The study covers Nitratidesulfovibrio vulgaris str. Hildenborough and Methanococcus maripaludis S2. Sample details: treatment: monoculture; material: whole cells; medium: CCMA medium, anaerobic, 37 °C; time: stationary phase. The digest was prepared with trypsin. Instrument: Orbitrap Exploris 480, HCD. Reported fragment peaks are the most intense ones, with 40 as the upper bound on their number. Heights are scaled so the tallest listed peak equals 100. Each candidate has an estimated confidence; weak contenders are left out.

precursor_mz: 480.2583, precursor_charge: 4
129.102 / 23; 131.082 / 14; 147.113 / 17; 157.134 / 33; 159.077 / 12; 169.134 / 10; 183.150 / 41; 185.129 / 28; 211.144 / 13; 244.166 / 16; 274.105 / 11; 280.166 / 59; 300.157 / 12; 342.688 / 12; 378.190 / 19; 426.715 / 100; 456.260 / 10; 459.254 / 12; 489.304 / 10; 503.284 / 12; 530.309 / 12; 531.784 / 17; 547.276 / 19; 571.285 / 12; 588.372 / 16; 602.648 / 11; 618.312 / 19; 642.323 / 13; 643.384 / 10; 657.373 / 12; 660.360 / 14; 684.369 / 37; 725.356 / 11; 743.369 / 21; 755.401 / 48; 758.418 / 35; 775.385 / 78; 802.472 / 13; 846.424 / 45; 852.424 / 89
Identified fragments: 129.102 y1-H2O, 147.113 y1, 244.166 y2, 274.105 DGT internal, 342.688 b6(2+), 378.190 y7(2+), 426.715 y8(2+), 456.260 GRIE internal, 503.284 y5, 531.784 y10(2+), 618.312 y6, 684.369 b6, 755.401 b7, 852.424 y8
Interpretation: IGRIEDATPIPHDGTTPK (very high)
Share of listed intensity explained: 43%; Cleavages seen: 9 of 17; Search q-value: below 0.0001; Organism: Methanococcus maripaludis; Stretches of unproven order: I1-D6, P9-I10, G14-T16
Another precursor seems to contribute: LADIEAEAK/2 at m/z 480.26, with 185.129 b2, 300.157 b3, 547.276 y5, 660.360 y6, 775.385 y7, 846.424 y8